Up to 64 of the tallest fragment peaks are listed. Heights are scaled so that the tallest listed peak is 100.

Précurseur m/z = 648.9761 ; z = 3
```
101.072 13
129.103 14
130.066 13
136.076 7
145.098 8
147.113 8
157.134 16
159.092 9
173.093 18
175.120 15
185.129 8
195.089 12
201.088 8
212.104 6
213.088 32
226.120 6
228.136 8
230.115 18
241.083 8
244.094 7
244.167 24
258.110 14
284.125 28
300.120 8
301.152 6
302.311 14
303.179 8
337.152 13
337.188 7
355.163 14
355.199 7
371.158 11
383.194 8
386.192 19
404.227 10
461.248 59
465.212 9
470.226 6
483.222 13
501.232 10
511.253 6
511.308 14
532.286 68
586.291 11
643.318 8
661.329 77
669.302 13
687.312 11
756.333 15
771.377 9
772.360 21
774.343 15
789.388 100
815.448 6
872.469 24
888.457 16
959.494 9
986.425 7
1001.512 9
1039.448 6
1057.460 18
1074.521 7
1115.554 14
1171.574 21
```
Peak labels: 175.120: y1, 303.179: y2, 404.227: y3, 461.248: y4, 532.286: y5, 661.329: y6, 789.388: y7, 888.457: y8, 959.494: y9, 1074.521: y10, 1171.574: y11, 586.291: y11²⁺, 201.088: b2, 501.232: b5, 687.312: b6, 774.343: b7, 986.425: b9, 1057.460: b10, 643.318: y6-H2O, 771.377: y7-H2O, 772.360: y7-NH3, 386.192: y7-H2O²⁺, 355.163: b4-H2O, 483.222: b5-H2O, 669.302: b6-H2O, 756.333: b7-H2O, 1039.448: b10-H2O, 173.093: a2, 212.104: int(TQ-H2O), 213.088: int(PD), 228.136: int(VQ), 230.115: int(TQ), 258.110: int(QE), 284.125: int(PDA), 300.120: int(SPD), 301.152: int(ATQ), 371.158: int(SPDA), 383.194: int(PDAV), 511.253: int(PDAVQ), 101.072: Q immonium, 159.092: W immonium
Rank 1: EAATQWSPDAVQEAGTQR
Estimated confidence: 0.98
Modified residues: none; Theoretical neutral mass: 1943.8973 Da; Matched intensity: 75%; Bonds covered: 14 of 17; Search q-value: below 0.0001; Protein: KH domain containing 3 like, subcortical maternal complex member (KHDC3L, E1BPE9); Residues: 223-240; Observed mass: 1943.906 Da

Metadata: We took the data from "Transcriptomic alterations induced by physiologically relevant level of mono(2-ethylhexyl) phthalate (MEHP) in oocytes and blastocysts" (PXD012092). Source organism: Bos taurus. Enzyme: trypsin. Instrument for these spectra: Q Exactive.